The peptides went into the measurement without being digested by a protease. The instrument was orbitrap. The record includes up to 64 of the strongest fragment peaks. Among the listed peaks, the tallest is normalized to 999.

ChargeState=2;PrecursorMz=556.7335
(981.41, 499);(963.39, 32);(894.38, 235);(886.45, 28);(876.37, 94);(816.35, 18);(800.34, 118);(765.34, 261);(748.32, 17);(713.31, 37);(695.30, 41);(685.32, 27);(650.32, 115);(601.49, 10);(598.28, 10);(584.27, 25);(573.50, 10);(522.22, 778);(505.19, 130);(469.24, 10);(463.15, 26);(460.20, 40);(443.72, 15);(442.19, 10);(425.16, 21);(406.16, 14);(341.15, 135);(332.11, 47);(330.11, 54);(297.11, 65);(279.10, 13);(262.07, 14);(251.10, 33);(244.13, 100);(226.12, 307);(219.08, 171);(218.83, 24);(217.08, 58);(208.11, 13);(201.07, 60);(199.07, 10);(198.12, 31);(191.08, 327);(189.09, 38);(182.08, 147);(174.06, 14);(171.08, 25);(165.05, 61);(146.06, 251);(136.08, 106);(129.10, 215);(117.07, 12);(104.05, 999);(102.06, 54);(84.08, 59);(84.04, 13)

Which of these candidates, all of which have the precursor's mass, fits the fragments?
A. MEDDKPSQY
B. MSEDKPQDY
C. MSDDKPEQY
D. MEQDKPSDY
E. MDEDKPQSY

Option B, MSEDKPQDY. Matches (b and y ions) = 2 for A, 11 for B, 4 for C, 4 for D and 2 for E.

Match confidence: confident
Marked peaks: {"84.04": "imm E-H2O", "84.08": "imm K-NH3", "102.06": "imm E", "104.05": "imm M", "136.08": "imm Y", "182.08": "y1", "189.09": "SE-CO internal", "191.08": "a2", "198.12": "PQ-CO internal", "199.07": "SE-H2O internal", "201.07": "b2-H2O", "217.08": "SE internal", "219.08": "b2", "226.12": "PQ internal", "244.13": "DK internal", "279.10": "y2-H2O", "297.11": "y2", "330.11": "b3-H2O", "332.11": "SED internal", "341.15": "PQD internal", "425.16": "y3", "460.20": "SEDK internal", "463.15": "b4", "469.24": "DKPQ internal", "505.19": "y4-NH3", "522.22": "y4", "650.32": "y5", "765.34": "y6", "816.35": "b7", "876.37": "y7-H2O", "894.38": "y7", "981.41": "y8"}